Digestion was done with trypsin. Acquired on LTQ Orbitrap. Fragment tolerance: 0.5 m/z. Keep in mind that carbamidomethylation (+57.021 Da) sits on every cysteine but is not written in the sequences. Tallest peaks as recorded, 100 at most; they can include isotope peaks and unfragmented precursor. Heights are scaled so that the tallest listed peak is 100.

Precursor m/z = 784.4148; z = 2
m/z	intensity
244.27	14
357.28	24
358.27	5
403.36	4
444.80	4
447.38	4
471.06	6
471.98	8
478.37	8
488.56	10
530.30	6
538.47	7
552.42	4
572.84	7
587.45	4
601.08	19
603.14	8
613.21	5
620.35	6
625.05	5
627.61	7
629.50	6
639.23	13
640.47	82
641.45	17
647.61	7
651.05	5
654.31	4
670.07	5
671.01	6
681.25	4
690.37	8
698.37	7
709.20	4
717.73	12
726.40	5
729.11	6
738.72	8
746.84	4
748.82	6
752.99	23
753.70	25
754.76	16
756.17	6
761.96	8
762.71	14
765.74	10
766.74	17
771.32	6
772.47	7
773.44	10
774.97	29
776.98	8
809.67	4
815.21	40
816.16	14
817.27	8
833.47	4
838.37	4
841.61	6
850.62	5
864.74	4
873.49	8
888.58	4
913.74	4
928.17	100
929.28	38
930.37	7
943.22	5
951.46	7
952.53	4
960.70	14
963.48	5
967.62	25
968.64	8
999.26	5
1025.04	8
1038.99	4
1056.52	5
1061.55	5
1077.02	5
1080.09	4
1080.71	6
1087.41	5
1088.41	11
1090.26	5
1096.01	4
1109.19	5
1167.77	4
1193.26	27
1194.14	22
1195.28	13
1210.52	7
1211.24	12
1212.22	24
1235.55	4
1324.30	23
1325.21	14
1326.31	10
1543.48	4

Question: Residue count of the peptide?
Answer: Its length is 15 residues.

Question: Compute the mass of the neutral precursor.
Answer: With 1.00728 as the proton mass, (m/z − 1.00728) × 2 = 1566.815 Da.

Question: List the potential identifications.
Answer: [+42.0106]-SEGGDIDVLPSVLPK
Est. probability: 99%

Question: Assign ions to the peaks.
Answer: [(928.17, "b9"), (640.47, "y6"), (815.21, "b8"), (929.28, "b9 isotope"), (967.62, "y9"), (357.28, "y3"), (1324.30, "b13"), (601.08, "b6"), (641.45, "y6 isotope"), (1325.21, "b13 isotope"), (244.27, "y2"), (816.16, "b8 isotope"), (1211.24, "b12"), (968.64, "y9 isotope"), (358.27, "y3 isotope"), (1235.55, "y12-NH3")]

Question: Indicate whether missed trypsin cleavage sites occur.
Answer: No missed cleavages.

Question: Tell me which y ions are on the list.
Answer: y2, y3, y6 and y9.

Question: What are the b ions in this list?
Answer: b6, b8, b9, b12 and b13.

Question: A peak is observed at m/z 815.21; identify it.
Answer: You are looking at b8 at m/z 815.21, which corresponds to the first 8 residues (SEGGDIDV), charge 1+.